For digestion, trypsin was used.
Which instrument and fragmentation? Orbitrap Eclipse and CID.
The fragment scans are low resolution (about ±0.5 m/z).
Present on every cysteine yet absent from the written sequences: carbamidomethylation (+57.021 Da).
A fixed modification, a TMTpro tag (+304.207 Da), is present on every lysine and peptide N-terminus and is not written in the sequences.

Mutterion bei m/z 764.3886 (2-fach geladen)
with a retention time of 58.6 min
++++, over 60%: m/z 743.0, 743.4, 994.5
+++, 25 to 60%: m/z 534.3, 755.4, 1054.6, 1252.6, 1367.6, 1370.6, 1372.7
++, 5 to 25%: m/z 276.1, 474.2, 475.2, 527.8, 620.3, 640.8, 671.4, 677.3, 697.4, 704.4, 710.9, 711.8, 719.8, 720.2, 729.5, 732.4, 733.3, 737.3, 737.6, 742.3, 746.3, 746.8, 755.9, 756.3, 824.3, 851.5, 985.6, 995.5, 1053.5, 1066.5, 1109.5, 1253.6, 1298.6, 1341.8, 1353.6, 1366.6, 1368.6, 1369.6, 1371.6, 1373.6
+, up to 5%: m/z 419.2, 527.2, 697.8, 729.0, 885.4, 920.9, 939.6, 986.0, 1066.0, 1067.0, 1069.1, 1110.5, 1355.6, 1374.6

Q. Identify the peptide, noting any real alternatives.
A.
1. NDGLFGGTGETR (99%)

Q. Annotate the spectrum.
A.
- y2, 276.1
- b1, 419.2
- b2, 534.3
- y6, 620.3
- y7, 677.3
- b4, 704.4
- parent-H2O++, 755.4
- y8, 824.3
- b5, 851.5
- y10, 994.5
- y10 iso1, 995.5
- b8, 1066.5
- y11, 1109.5
- y11 iso1, 1110.5
- b10, 1252.6
- b10 iso1, 1253.6
- b11, 1353.6

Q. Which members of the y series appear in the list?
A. y2, y6, y7, y8, y10 and y11.

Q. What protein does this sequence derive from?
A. Membrane protein (KY5_3837, A0A291QBM4), residues 8 to 19.